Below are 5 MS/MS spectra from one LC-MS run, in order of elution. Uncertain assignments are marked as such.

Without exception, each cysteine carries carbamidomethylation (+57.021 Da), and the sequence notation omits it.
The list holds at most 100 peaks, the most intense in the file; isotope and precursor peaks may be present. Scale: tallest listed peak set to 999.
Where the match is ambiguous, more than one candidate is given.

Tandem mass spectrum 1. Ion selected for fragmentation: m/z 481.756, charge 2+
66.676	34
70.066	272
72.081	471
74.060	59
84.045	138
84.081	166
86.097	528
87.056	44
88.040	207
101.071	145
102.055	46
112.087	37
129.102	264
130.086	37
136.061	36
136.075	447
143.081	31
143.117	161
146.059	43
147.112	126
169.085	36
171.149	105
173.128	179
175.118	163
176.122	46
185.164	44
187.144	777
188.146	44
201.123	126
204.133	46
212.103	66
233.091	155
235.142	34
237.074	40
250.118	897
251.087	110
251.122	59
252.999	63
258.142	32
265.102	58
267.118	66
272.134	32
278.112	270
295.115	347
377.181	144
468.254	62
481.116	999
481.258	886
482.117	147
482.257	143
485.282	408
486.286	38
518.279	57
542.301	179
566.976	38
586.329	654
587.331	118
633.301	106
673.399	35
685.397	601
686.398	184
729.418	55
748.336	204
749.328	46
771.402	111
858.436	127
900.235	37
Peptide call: NYVTPVNR, firm, 98%
Molecular formula: C42H67N13O13; Share of listed intensity explained: 43%; Order not shown by the fragments: N1-Y2, P5-N7
Identified fragments: 70.066 is immonium P | 72.081 is immonium V | 74.060 is immonium T | 87.056 is a1 | 112.087 is immonium R-NH3 | 136.075 is immonium Y | 173.128 is internal VT-CO | 175.118 is y1 | 176.122 is y1 M+1 | 201.123 is internal VT | 250.118 is a2 | 251.122 is a2 M+1 | 272.134 is y2-NH3 | 278.112 is b2 | 377.181 is b3 | 468.254 is y4-NH3 | 485.282 is y4 | 486.286 is y4 M+1 | 586.329 is y5 | 587.331 is y5 M+1 | 685.397 is y6 | 686.398 is y6 M+1

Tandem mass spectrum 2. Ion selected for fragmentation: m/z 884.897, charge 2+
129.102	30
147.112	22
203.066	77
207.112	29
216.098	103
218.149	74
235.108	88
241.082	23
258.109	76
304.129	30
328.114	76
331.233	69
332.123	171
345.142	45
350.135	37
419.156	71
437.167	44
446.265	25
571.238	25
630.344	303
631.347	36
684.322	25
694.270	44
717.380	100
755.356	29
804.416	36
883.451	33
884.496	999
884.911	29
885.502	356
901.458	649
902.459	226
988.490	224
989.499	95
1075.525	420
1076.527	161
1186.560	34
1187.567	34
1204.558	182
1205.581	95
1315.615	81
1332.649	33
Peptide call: DSFSQESSPSSPSDLAK, firm, 99%
Molecular formula: C73H113N19O32; Share of listed intensity explained: 68%; Order not shown by the fragments: D1-S2, P12-S13
Identified fragments: 129.102 is y1-H2O | 147.112 is y1 | 203.066 is b2 | 207.112 is internal SF-CO | 216.098 is internal SQ | 218.149 is y2 | 235.108 is internal SF | 258.109 is internal QE | 331.233 is y3 | 332.123 is b3-H2O | 345.142 is internal SQE | 350.135 is b3 | 419.156 is b4-H2O | 437.167 is b4 | 446.265 is y4 | 571.238 is internal PSSPSD | 630.344 is y6 | 631.347 is y6 M+1 | 694.270 is b6 | 717.380 is y7 | 804.416 is y8 | 901.458 is y9 | 902.459 is y9 M+1 | 988.490 is y10 | 989.499 is y10 M+1 | 1075.525 is y11 | 1076.527 is y11 M+1 | 1186.560 is y12-H2O | 1187.567 is y12-H2O M+1 | 1204.558 is y12 | 1315.615 is y13-NH3 | 1332.649 is y13

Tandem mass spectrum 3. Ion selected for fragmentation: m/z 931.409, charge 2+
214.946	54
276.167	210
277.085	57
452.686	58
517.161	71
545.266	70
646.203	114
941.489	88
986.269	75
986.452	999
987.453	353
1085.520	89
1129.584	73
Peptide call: EM(ox)EEELVPAGSEPGDTR, good, 90%
Molecular formula: C75H120N20O33S; Share of listed intensity explained: 85%; Order not shown by the fragments: E1-M2, E3-L6, P8-E12, P13-D15, T16-R17
Identified fragments: 276.167 is y2 | 277.085 is b2 | 517.161 is b4-H2O | 545.266 is y5 | 646.203 is b5-H2O | 986.452 is y10 | 987.453 is y10 M+1 | 1085.520 is y11

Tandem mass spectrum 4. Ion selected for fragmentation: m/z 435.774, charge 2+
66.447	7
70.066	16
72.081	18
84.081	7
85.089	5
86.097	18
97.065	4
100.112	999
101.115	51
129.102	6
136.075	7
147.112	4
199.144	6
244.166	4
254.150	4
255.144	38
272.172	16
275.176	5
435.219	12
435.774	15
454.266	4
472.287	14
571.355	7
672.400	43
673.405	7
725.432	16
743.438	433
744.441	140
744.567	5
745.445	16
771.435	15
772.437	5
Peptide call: TVVPKAQK, tentative, 60%
Identified fragments: 70.066 is immonium P | 72.081 is immonium V | 84.081 is immonium K-NH3 | 129.102 is y1-H2O | 147.112 is y1 | 275.176 is y2 | 435.774 is p++ | 571.355 is y5

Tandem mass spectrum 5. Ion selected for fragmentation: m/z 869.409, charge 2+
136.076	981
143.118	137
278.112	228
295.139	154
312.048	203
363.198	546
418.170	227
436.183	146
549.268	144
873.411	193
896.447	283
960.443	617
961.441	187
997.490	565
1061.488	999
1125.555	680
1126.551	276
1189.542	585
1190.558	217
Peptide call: SAYGGLQTSSYLM(ox)STR, good, 90%
Molecular formula: C73H116N20O27S; Share of listed intensity explained: 90%; Order not shown by the fragments: S1-G5, S10-M13, S14-R16
Identified fragments: 136.076 is immonium Y | 278.112 is internal YGG | 363.198 is y3 | 418.170 is b5-H2O | 436.183 is b5 | 549.268 is b6 | 873.411 is y7 | 896.447 is y8-CH4SO | 960.443 is y8 | 961.441 is y8 M+1 | 997.490 is y9-CH4SO | 1061.488 is y9 | 1125.555 is y10-CH4SO | 1126.551 is y10-CH4SO M+1 | 1189.542 is y10

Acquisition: Species in the dataset: Macaca mulatta and Rattus norvegicus. Sample conditions: material: dorsolateral prefrontal cortex; time: 7 years of age; age group: young; extract: heat-stable fraction, total lysate (unenriched). The proteins underwent trypsin digestion. For these measurements the instrument was Q Exactive.